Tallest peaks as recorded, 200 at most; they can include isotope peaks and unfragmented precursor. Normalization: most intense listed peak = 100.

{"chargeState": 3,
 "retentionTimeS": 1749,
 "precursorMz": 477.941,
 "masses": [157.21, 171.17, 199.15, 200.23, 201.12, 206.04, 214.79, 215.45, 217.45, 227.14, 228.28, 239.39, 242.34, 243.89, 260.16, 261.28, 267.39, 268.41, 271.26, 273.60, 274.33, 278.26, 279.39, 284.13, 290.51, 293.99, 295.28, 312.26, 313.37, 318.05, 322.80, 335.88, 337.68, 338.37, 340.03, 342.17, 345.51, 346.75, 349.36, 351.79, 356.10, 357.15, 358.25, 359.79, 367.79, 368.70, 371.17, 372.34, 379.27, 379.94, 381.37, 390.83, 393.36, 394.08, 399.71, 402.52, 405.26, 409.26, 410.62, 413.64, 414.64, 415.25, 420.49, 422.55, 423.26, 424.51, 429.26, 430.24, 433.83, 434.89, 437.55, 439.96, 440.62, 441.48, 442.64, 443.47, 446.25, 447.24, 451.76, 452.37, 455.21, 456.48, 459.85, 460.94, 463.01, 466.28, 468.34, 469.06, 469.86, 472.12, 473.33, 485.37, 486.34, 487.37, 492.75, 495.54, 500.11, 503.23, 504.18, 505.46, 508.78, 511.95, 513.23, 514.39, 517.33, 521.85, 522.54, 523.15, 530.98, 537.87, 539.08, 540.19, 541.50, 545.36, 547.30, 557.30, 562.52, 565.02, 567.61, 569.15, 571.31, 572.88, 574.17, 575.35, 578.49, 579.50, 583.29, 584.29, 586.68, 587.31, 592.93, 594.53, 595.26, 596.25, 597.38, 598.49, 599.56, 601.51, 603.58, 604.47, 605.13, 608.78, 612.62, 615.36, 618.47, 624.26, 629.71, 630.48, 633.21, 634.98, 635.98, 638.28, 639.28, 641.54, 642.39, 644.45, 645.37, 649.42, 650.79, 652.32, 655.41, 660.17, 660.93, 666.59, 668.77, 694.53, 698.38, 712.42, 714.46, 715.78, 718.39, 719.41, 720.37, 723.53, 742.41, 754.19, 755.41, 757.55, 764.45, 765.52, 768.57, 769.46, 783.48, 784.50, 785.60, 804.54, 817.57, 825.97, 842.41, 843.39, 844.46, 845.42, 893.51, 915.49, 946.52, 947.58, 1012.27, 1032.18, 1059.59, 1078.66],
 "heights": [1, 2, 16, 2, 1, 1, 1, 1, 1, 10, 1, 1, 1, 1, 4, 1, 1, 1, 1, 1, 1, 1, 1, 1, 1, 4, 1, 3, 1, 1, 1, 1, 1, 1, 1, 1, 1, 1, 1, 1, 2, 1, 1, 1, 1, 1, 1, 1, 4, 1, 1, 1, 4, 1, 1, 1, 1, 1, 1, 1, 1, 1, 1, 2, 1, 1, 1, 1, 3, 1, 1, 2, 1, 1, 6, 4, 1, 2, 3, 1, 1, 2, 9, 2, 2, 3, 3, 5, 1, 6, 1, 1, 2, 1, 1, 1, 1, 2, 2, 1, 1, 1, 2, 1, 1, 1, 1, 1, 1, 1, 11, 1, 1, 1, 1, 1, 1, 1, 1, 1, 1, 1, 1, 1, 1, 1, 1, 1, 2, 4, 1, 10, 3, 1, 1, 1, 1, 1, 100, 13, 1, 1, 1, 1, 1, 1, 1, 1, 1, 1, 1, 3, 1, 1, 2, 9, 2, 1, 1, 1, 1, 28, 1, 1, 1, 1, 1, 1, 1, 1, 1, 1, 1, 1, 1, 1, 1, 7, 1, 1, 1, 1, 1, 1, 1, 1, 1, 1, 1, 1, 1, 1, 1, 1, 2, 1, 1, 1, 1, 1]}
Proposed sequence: LLEALKDYPEIK (confidence 0.99)
PTMs: none
Formula: C67H110N14O20
Calculated mass: 1430.8021 Da
Share of listed intensity explained: 49%
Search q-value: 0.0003
Order taken from the database: A4-Y8, P9-E10, I11-K12
Assigned peaks: [(199.15, "a2"), (227.14, "b2"), (260.16, "y2"), (356.10, "b3"), (468.34, "y4-H2O"), (472.12, "precursor-H2O+++"), (539.08, "y9++"), (586.68, "b10++"), (594.53, "y10-H2O++"), (603.58, "y10++"), (660.17, "y11++"), (946.52, "b8"), (947.58, "b8 iso1")]

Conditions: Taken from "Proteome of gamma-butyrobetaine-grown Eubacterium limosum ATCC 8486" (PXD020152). The sample originates from Eubacterium limosum. Experimental condition: strain: ATCC 8486; genome: CP019962.1; material: cells; treatment: gamma-butyrobetaine as growth substrate; dose: 50 mM; medium: defined anaerobic low salt medium. The protease used was trypsin. The peptides were measured on Orbitrap Fusion. Fragment m/z values are accurate only to about 0.5.